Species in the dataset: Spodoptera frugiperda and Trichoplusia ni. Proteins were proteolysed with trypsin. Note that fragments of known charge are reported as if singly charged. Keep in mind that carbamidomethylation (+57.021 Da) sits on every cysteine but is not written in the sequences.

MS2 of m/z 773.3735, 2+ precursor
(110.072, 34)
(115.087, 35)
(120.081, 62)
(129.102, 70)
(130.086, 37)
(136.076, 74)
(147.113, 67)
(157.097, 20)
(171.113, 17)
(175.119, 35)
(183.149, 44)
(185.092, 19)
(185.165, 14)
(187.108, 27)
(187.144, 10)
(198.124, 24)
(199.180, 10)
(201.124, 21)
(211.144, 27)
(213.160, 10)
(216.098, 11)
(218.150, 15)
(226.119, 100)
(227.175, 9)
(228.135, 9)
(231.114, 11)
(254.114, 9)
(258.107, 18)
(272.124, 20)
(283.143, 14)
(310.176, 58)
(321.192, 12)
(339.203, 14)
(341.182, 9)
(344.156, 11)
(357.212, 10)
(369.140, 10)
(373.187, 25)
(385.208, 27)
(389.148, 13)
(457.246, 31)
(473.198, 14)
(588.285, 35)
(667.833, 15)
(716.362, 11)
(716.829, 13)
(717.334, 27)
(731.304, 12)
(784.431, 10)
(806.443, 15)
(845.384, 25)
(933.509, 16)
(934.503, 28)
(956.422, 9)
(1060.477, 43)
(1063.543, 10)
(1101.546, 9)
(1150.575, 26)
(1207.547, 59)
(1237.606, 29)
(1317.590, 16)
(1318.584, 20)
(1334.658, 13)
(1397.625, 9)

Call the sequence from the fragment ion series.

Given a precursor m/z of 773.3735 and a charge of 2+, the neutral mass equals 1544.732 Da.

From a start of water plus a proton (19.018), the y ions read from the C-terminal end:
y1 147.113: +128.095 = K
y2 310.176: +163.063 = Y
y3 457.246: +147.070 = F
y4 588.285: +131.039 = M
y5 717.334: +129.049 = E
y6 845.384: +128.050 = Q
y8 1060.477: +215.093 = a mass that would fit N + T, or Q + S
y9 1207.547: +147.070 = F
From the last y ion to the intact peptide (MH+): 338.19 = a stretch of undetermined residues

The b ladder begins at 1.007 (a proton) and is read from the N-terminus:
b2 211.144: +210.137 = a mass that would fit L/I + P
b3 339.203: +128.059 = Q

So far the sequence reads [210.137 Da]QF[215.093 Da]QEMFYK, with masses in place of the unread parts.

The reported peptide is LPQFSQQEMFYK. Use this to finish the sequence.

- LP: calculated 210.137, observed 210.137
- SQ: calculated 215.091, observed 215.093
Total: 1544.733 Da calculated, 1544.732 Da from the precursor.

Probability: 99%
Fragment matches: 226.119 [PQ internal], 136.076 [imm(Y)], 129.102 [y1-H2O+], 147.113 [y1+], 120.081 [imm(F)], 1207.547 [y9+], 310.176 [y2+], 183.149 [a2+], 1060.477 [y8+], 130.086 [y1-NH3+], 588.285 [y4+], 457.246 [y3+], 211.144 [b2+], 717.334 [y5+], 845.384 [y6+], 373.187 [PQF internal], 198.124 [PQ-CO internal], 1318.584 [y10-NH3+], 258.107 [QE internal], 1317.590 [y10-H2O+], 339.203 [b3+], 473.198 [SQQE internal], 716.829 [y11++], 389.148 [QEM internal], 321.192 [b3-H2O+], 216.098 [SQ internal], 344.156 [SQQ internal], 956.422 [y7-NH3+]